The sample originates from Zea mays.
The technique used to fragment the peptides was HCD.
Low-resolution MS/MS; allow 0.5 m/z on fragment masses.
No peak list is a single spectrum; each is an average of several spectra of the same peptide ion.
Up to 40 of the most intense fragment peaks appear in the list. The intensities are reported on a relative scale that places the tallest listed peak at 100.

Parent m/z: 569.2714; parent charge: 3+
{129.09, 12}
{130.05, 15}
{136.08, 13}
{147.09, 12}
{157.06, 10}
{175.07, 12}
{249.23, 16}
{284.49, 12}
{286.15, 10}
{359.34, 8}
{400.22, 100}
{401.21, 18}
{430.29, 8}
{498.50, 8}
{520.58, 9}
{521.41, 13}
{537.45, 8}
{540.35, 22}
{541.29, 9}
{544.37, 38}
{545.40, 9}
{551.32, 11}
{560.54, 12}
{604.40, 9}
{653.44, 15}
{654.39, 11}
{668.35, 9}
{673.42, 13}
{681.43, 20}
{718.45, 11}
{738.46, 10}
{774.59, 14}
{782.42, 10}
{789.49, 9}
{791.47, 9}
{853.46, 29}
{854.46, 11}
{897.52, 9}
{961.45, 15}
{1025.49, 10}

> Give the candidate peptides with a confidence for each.
1. RENPALGDANM(+15.99)M(+15.99)NLK (99%)

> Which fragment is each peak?
mz,ion
400.22,b3
853.46,y7 or b8
540.35,a5
681.43,b6
401.21,b3 iso1
249.23,b4(2+)
653.44,a6
521.41,y4
147.09,y1
129.09,a1 or y1-H2O
551.32,b5-NH3
286.15,b2
782.42,y6
738.46,b7
1025.49,y9
668.35,y5